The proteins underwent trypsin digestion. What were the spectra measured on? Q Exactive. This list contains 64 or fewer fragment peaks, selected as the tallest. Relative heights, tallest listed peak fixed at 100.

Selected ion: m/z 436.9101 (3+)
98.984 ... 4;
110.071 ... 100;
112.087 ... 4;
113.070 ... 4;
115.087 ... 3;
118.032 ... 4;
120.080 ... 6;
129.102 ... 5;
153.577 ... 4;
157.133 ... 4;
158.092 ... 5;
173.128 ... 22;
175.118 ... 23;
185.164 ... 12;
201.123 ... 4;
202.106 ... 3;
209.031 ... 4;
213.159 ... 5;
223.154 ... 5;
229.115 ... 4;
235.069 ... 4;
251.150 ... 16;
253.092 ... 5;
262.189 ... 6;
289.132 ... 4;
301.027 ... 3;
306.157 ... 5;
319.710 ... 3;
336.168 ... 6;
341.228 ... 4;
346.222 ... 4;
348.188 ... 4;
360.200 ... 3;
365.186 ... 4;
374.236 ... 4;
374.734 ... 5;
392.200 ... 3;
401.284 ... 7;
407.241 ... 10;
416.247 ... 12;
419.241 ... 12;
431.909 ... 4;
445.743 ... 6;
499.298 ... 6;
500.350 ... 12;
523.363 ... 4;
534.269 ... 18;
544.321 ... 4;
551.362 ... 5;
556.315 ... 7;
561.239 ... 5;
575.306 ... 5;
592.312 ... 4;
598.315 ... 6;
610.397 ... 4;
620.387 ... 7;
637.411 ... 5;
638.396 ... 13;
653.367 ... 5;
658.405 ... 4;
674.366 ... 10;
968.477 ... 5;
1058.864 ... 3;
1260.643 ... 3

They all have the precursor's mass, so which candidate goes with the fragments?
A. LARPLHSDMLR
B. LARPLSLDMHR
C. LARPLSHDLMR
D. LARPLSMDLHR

Chosen: C (LARPLSHDLMR). Matched b and y ions: 7 for A, 6 for B, 10 for C and 6 for D.

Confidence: 99%
Annotated peaks:
ion	m/z
imm H	110.071
imm R-17	112.087
a2	157.133
y1-17	158.092
int LS-28	173.128
y1	175.118
int LS	201.123
int DL	229.115
int HD	253.092
y2-17	289.132
y2	306.157
y5^2	336.168
b3	341.228
y3	419.241
b8^2	445.743
y4	534.269
b5	551.362
y10^2	598.315
a6	610.397
b6-18	620.387
b6	638.396
Probably mixed in: M[Oxidation]RQELHVLLR, 3+, precursor 437.58. Ions: y3 401.284, y4 500.350, b4 561.239, y5 637.411